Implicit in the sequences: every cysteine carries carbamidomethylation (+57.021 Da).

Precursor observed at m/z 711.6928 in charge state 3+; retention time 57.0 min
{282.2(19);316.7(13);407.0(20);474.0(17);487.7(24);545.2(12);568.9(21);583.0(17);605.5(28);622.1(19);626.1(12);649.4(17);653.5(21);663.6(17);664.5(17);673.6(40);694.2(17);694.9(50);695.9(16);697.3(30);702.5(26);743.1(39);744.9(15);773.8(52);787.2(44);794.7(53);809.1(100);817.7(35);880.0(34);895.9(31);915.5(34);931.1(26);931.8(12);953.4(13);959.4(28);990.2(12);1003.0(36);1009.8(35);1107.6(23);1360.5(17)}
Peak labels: y15++ 809.1 | b15++ 794.7 | y14++ 773.8 | b8 787.2 | y12++ 673.6 | b18++ 915.5 | y17++ 931.8 | y5 545.2
Putative peptide: AAEMIAAETPFDEIVGAIER
Probability correct: 90%
Mods: none
Chemical formula: C93H149N23O32S
Monoisotopic mass: 2132.0460 Da
Mass error: +5.0 ppm
Backbone bonds with an ion: 6 of 19
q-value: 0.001
Precursor neutral mass: 2132.057 Da

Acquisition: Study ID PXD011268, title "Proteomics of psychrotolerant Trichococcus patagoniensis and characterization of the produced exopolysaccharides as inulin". Origin (species): Trichococcus patagoniensis. Recorded for this sample: strain: DSM 18806T; material: cells; treatment: growth at 30 °C; extract: French press lysate, in-gel tryptic digest; fraction: gel slice a. Peptides were generated by digestion with trypsin. Peptides were fragmented with CID and the spectra were recorded on LTQ Orbitrap. Fragment tolerance: 0.5 m/z.